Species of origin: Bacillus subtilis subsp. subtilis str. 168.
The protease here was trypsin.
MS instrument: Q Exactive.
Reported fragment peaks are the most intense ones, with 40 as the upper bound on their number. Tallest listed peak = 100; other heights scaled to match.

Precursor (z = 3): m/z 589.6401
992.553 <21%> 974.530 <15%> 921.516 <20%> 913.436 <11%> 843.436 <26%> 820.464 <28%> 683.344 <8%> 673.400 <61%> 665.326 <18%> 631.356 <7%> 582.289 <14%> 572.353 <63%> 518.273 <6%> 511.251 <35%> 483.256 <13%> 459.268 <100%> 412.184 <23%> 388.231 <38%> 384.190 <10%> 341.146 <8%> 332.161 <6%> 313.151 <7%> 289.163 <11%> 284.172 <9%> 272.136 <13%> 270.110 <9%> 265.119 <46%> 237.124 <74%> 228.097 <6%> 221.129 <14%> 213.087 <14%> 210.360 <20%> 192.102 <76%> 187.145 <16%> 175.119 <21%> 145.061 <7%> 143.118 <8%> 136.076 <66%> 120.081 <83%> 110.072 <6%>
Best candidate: YTPN(+0.98)GAAVATFTLAVNR (prob. 0.90)
Mods: deamidation on N4
Formula: C79H123N21O25
Bond coverage: 10 of 16
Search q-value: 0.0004
Protein match: Single-stranded DNA-binding protein A (ssbA, P37455)
Residues: 19-35
Protein's organism: Bacillus subtilis
Ion assignments: 120.081: immonium F | 136.076: immonium Y | 175.119: y1 | 213.087: PN(+0.98) internal | 237.124: a2 | 265.119: b2 | 270.110: PN(+0.98)G internal | 272.136: y2-NH3 | 289.163: y2 | 341.146: PN(+0.98)GA internal | 388.231: y3 | 412.184: PN(+0.98)GAA internal | 459.268: y4 | 511.251: PN(+0.98)GAAV internal | 572.353: y5 | 673.400: y6 | 820.464: y7 | 921.516: y8 | 992.553: y9